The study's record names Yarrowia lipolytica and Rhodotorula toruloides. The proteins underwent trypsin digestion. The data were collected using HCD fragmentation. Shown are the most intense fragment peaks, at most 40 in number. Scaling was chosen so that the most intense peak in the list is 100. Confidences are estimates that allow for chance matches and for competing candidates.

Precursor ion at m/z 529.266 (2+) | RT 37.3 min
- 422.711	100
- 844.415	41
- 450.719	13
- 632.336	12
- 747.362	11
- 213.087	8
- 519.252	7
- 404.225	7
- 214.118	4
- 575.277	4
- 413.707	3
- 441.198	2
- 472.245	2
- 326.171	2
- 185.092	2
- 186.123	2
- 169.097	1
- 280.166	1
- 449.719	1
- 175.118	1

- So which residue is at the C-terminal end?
  Arginine (R).

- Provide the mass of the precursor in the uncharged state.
  Multiplying (m/z − 1.00728) by 2 gives a neutral mass of 1056.517 Da.

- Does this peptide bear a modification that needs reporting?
  No modifications to list.

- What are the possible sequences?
  GGVPDLDGTAR (confident, 99%)

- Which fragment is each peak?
  - y1+, 175.12
- int PD-CO, 185.09
- a3+, 186.12
- int PD, 213.09
- b3+, 214.12
- int PDL, 326.17
- y4+, 404.23
- y8-H2O++, 413.71
- y8++, 422.71
- int PDLD, 441.20
- y9++, 472.25
- y5+, 519.25
- y6+, 632.34
- y7+, 747.36
- y8+, 844.42

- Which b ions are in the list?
  b3.